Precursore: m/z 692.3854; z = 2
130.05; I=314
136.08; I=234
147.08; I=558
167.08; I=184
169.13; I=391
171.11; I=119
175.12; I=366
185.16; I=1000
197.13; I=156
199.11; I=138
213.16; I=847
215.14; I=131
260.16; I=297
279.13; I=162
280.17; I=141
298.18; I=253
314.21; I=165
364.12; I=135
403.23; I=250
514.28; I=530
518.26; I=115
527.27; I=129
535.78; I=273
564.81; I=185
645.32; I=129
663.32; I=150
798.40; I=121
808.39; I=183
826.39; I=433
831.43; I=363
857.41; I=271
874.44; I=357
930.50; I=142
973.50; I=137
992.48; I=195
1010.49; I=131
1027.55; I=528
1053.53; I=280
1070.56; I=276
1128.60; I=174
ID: VITPVGQK(carb)DLDR [0.85]
PTMs: carbamylation on K8
Elemental formula: C59H102N18O20
Monoisotopic mass: 1382.7518 Da
Intensity explained: 53%
Bonds covered: 7 of 11
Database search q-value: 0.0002
Protein: 40S ribosomal protein S19 (PTSG_00237, F2TVX0)
Taxon: Salpingoeca rosetta
Residues whose order the peaks leave open: V1-I2, G6-K8, L10-D11
Ions assigned:
175.12,y1
403.23,y3
518.26,y4
874.44,y7
973.50,y8
1070.56,y9
535.78,y9++
213.16,b2
314.21,b3
857.41,y7-NH3
1053.53,y9-NH3
527.27,y9-NH3++
185.16,a2
169.13,internal PV-CO
171.11,internal TP-CO
197.13,internal PV
199.11,internal TP
215.14,internal IT
280.17,internal TPV-H2O
298.18,internal TPV

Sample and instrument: Protease: trypsin.